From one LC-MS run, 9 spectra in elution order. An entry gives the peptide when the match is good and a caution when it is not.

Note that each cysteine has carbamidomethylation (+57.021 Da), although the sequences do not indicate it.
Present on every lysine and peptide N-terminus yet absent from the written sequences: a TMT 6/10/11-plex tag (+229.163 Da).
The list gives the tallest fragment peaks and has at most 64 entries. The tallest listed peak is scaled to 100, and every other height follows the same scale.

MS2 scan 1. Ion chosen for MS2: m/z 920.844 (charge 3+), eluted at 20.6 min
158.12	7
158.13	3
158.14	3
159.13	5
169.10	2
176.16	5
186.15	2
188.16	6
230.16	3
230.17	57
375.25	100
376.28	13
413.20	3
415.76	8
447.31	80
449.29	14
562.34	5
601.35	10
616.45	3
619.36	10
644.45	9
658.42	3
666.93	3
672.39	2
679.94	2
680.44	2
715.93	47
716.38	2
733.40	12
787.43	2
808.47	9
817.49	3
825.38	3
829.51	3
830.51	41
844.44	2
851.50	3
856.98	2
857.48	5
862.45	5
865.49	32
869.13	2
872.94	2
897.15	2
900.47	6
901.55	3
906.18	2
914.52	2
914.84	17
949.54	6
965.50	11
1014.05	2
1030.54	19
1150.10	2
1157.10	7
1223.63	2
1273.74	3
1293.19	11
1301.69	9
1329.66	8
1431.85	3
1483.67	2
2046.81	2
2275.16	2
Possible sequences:
- GKADAGKDANNPAENGDAK picked at isotope +1 (very strong, 99%)
Measured neutral mass: 2759.510 Da (M+1 peak); Order not shown by the fragments: G1-K2, A3-D4, G6-K7, A9-N10, P12-A13
Peak assignments: internal PA 169.10 | intact tag 230.17 | y1 376.28 | b4^2+ 415.76 | y2 447.31 | y3 562.34 | y4-H2O 601.35 | a2 616.45 | y4 619.36 | b2 644.45 | b7^2+ 658.42 | b8^2+ 715.93 | y5-NH3 716.38 | y5 733.40 | b10^2+ 808.47 | b4 830.51 | y6-H2O 844.44 | b11-NH3^2+ 856.98 | b11-NH3^2+ 13C 857.48 | y6 862.45 | b11^2+ 865.49 | b5 901.55 | precursor-NH3^3+ 914.84 | b13^2+ 949.54 | y15^2+ 965.50 | b14^2+ 1014.05 | y8 1030.54 | b17^2+ 1157.10 | y11 1329.66

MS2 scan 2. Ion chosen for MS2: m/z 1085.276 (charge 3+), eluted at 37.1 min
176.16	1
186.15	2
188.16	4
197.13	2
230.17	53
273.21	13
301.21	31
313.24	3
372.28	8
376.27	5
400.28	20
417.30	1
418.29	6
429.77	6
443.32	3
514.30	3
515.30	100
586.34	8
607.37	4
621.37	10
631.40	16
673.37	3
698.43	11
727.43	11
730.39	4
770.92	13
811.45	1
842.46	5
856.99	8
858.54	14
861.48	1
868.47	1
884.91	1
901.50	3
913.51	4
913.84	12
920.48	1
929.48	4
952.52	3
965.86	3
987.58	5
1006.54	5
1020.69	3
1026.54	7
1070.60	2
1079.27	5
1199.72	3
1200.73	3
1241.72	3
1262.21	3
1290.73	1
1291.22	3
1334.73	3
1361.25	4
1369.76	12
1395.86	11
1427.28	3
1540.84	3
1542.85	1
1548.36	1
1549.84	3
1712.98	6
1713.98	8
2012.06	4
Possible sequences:
- AVN(deam)ASGPGKPSDTSEPVLVEARPGTK picked at isotope +1 (strong, 90%)
Measured neutral mass: 3252.806 Da (M+1 peak); Order not shown by the fragments: P7-K9, P10-D12, T13-E15, P16-V17, L18-V19, A21-R22, P23-T25
Peak assignments: internal PV 197.13 | intact tag 230.17 | a1 273.21 | b1 301.21 | a2 372.28 | y1 376.27 | b2 400.28 | y6^2+ 429.77 | b3 515.30 | b4 586.34 | b9^2+ 621.37 | y4 631.40 | b5 673.37 | y11^2+ 698.43 | b6 730.39 | b12^2+ 770.92 | internal PGKPSD 811.45 | y14^2+ 856.99 | y6 858.54 | y23^3+ 913.51 | y23^3+ 13C 913.84 | b15-H2O^2+ 920.48 | b15^2+ 929.48 | y7 987.58 | y17^2+ 1006.54 | precursor-NH3^3+ 1079.27 | y9 1199.72 | y9 13C 1200.73 | b9 1241.72 | y20^2+ 1262.21 | y21^2+ 1290.73 | y21^2+ 13C 1291.22 | y23-NH3^2+ 1361.25 | y23^2+ 1369.76 | y11 1395.86 | y24^2+ 1427.28 | b12 1540.84 | y14 1712.98 | y14 13C 1713.98

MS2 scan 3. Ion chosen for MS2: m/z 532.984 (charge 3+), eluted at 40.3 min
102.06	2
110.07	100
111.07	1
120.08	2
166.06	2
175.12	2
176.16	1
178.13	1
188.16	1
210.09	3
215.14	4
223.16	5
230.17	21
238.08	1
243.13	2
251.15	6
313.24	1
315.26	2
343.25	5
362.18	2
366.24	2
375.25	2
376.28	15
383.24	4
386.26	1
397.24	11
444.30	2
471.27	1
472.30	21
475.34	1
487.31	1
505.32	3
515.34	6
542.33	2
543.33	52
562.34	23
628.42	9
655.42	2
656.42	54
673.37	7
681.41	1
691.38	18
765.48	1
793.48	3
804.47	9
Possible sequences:
- LQ(deam)AIHLEGEK (very strong, 99%)
Measured neutral mass: 1595.930 Da; Order not shown by the fragments: none
Peak assignments: Imm-E 102.06 | Imm-H 110.07 | internal LE-CO 215.14 | internal IH-CO 223.16 | intact tag 230.17 | internal LE 243.13 | internal IH 251.15 | a1 315.26 | b1 343.25 | y1 376.28 | b5^2+ 397.24 | a2 444.30 | y6^2+ 471.27 | b2 472.30 | y2-H2O 487.31 | y2 505.32 | a3 515.34 | b3 543.33 | y3 562.34 | a4 628.42 | b4 656.42 | y4-H2O 673.37 | y4 691.38 | a5 765.48 | b5 793.48 | y5 804.47

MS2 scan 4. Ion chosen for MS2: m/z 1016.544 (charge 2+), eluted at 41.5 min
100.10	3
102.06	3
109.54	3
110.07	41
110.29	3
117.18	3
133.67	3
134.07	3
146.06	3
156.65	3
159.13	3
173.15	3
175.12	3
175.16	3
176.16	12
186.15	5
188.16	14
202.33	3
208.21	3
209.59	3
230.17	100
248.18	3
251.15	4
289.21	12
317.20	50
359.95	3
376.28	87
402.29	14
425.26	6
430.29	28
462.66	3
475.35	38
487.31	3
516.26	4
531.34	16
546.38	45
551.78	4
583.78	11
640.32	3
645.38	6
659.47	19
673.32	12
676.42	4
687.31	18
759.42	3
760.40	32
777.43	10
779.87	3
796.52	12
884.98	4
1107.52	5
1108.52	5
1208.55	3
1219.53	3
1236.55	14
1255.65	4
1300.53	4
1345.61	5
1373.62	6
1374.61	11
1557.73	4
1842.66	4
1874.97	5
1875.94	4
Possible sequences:
- SLTNDW(diox)EEHLAVK (strong, 85%)
- anything else (very weak, 15%)
Measured neutral mass: 2031.073 Da; Order not shown by the fragments: W6-E7
Peak assignments: Imm-E 102.06 | Imm-H 110.07 | intact tag 230.17 | internal HL 251.15 | a1 289.21 | b1 317.20 | y1 376.28 | a2 402.29 | b2 430.29 | y2 475.35 | b3 531.34 | y3 546.38 | b4 645.38 | y4 659.47 | b9^2+ 687.31 | b5 760.40 | y5 796.52 | b7 1107.52 | b7 13C 1108.52 | b8-NH3 1219.53 | b8 1236.55 | y8-NH3 1255.65 | b9 1373.62 | b11 1557.73

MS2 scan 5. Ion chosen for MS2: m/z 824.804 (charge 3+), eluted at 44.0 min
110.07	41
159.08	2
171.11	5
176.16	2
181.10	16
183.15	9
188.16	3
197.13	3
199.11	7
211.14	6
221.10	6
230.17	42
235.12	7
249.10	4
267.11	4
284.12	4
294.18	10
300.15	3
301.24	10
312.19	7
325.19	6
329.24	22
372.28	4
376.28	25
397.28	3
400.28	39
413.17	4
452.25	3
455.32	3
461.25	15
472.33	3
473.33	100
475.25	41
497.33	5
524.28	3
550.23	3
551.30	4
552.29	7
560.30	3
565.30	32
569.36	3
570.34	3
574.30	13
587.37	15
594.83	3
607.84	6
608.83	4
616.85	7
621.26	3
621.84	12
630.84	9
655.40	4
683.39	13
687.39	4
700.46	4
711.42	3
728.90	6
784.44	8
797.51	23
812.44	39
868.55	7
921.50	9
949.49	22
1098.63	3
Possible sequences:
- VAPE(me)E(me)HPMLLTEAPLNPK (moderate, 65%)
- VAPE(me)EHPMLLTE(me)APLNPK (very weak, 5%)
- VAPEE(me)HPMLLTE(me)APLNPK (very weak, 5%)
- anything else (very weak, 25%)
These differ only in where the modification sits.
Measured neutral mass: 2471.390 Da
Peak assignments, taking the likeliest candidate: Imm-H 110.07 | internal PL-CO 183.15 | internal PL 211.14 | intact tag 230.17 | internal HP 235.12 | a1 301.24 | internal PLN 325.19 | b1 329.24 | a2 372.28 | y1 376.28 | b2 400.28 | y2-H2O 455.32 | y2 473.33 | b3 497.33 | y3-H2O 569.36 | y3-NH3 570.34 | y3 587.37 | y4 700.46 | y5 797.51 | y6 868.55 | y8 1098.63

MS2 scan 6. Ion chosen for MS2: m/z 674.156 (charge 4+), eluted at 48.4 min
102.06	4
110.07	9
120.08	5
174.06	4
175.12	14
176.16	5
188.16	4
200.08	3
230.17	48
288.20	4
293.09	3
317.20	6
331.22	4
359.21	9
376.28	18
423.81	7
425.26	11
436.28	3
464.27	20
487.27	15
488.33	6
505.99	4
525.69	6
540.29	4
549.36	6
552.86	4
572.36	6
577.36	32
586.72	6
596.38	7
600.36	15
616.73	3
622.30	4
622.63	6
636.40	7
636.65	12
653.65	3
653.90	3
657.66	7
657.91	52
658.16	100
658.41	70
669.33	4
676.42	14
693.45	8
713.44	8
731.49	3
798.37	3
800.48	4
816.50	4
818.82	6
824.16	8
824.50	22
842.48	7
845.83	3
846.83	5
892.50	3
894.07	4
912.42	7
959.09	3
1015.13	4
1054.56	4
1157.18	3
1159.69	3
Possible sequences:
- EQIIEM(ox)ELKEEIKK picked at isotope +1 (very strong, 99%)
Measured neutral mass: 2692.595 Da (M+1 peak); Order not shown by the fragments: M6-E7, I12-K13
Peak assignments: Imm-E 102.06 | intact tag 230.17 | a1 331.22 | b1 359.21 | y1 376.28 | y3^2+ 423.81 | b2 487.27 | y4^2+ 488.33 | y7^3+ 525.69 | y5^2+ 552.86 | a3 572.36 | b3 600.36 | precursor-CH4SO^4+ 657.91 | precursor-CH4SO^4+ 13C 658.16 | precursor-CH4SO^4+ 13C2 658.41 | b4 713.44 | y6^2+ 731.49 | b5 842.48 | b7-CH4SO 1054.56

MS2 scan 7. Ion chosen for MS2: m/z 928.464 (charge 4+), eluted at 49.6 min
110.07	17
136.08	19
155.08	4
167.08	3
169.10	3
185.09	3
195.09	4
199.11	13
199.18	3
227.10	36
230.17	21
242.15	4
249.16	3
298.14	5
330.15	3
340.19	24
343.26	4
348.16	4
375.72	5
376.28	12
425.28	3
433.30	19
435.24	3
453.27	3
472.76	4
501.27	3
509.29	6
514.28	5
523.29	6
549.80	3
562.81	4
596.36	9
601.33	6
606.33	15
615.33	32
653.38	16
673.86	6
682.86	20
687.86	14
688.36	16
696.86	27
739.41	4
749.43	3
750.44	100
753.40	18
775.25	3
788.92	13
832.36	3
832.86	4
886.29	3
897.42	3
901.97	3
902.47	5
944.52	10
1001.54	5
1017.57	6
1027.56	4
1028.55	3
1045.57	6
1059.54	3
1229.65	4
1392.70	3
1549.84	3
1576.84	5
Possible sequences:
- LREVCGTPSYLAPEIIQCSMDDGHPGYGK picked at isotope +2 (very strong, 99%)
Measured neutral mass: 3709.827 Da (M+2 peak); Order not shown by the fragments: R2-G6, P8-S9, P13-E14, I16-D21, D22-H24
Peak assignments: Imm-H 110.07 | Imm-Y 136.08 | internal PG 155.08 | internal PS-H2O 167.08 | internal AP 169.10 | internal PS 185.09 | internal GH 195.09 | internal TP 199.11 | internal PE 227.10 | intact tag 230.17 | internal IQ 242.15 | internal APE 298.14 | internal PSY-H2O 330.15 | internal PEI 340.19 | b1 343.26 | internal PSY 348.16 | y5^2+ 375.72 | y1 376.28 | y2 433.30 | b5-H2O^2+ 435.24 | internal PEII 453.27 | b6^2+ 472.76 | b7-H2O^2+ 514.28 | b7^2+ 523.29 | b8-H2O^2+ 562.81 | y3 596.36 | b9-H2O^2+ 606.33 | b9^2+ 615.33 | y4 653.38 | b10-H2O^2+ 687.86 | b10-H2O^2+ 13C 688.36 | b10^2+ 696.86 | y5 750.44 | b11^2+ 753.40 | b12^2+ 788.92 | y13-NH3^2+ 832.36 | y13-NH3^2+ 13C 832.86 | y14^2+ 897.42 | b14^2+ 901.97 | b14^2+ 13C 902.47 | b6 944.52 | a7 1017.57 | b7-H2O 1027.56 | b7-NH3 1028.55 | b7 1045.57 | y8 1059.54 | b9 1229.65 | b12 1576.84

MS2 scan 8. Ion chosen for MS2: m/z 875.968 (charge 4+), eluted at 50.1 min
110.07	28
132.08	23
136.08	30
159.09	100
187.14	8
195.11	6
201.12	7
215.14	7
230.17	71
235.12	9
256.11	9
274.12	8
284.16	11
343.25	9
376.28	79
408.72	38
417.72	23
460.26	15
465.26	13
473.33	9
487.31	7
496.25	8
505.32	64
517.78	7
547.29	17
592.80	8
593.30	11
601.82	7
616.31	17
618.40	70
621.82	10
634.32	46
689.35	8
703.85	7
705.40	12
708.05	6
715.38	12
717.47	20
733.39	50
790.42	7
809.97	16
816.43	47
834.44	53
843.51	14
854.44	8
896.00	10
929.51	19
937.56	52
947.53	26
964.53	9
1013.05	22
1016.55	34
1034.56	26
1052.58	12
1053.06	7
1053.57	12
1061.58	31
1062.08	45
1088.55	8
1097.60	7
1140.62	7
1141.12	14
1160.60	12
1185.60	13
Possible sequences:
- TESSVTLSWSAPPHGDRPVTIDGYVLEK picked at isotope +1 (very strong, 99%)
Measured neutral mass: 3499.843 Da (M+1 peak); Order not shown by the fragments: T1-E2, S10-A11, G15-D16, R17-I21, G23-Y24
Peak assignments: Imm-H 110.07 | Imm-Y 136.08 | Imm-W 159.09 | internal TL-CO 187.14 | internal PP 195.11 | internal VT 201.12 | internal TL 215.14 | intact tag 230.17 | internal PH 235.12 | internal SW-H2O 256.11 | internal SW 274.12 | y1 376.28 | b2 460.26 | y2-H2O 487.31 | y2 505.32 | b3 547.29 | b4-H2O 616.31 | y3 618.40 | b4 634.32 | a5 705.40 | y17^3+ 708.05 | b5-H2O 715.38 | y4 717.47 | b5 733.39 | y12^2+ 809.97 | b6-H2O 816.43 | b6 834.44 | y14^2+ 896.00 | b7-H2O 929.51 | y6 937.56 | b7 947.53 | y15^2+ 964.53 | y16^2+ 1013.05 | b8-H2O 1016.55 | b8 1034.56 | y7 1052.58 | y17-NH3^2+ 1053.06 | y17-NH3^2+ 13C 1053.57 | y17^2+ 1061.58 | y17^2+ 13C 1062.08 | y19^2+ 1140.62 | y19^2+ 13C 1141.12

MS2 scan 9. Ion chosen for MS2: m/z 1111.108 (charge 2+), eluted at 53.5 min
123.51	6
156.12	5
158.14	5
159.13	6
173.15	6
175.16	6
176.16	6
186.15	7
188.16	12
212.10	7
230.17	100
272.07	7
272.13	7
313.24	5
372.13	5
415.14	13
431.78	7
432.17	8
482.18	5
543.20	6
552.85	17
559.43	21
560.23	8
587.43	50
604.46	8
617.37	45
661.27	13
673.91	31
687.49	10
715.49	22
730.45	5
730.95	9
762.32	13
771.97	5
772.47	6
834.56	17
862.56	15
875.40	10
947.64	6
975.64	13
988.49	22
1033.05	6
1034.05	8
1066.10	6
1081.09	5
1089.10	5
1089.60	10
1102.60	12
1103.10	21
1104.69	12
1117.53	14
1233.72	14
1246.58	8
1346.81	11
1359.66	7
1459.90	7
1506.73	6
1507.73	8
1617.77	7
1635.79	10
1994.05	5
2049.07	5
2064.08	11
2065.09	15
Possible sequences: no peptide assigned
Measured neutral mass: 2220.201 Da

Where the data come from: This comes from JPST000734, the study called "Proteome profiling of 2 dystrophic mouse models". Sample organism: Mus musculus. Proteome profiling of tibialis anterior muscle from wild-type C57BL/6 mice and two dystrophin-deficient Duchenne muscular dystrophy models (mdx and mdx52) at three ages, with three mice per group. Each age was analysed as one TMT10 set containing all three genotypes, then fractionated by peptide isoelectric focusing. Recorded for this sample: strain: C57BL/6 background; material: tibialis anterior muscle; health: mixed: healthy and Duchenne muscular dystrophy models; time: 16 weeks of age; multiplexed genotypes: wild type, mdx, mdx52 (3 mice each); fraction: IEF fraction 63. The sample was digested using trypsin. Acquisition: HCD on Q Exactive.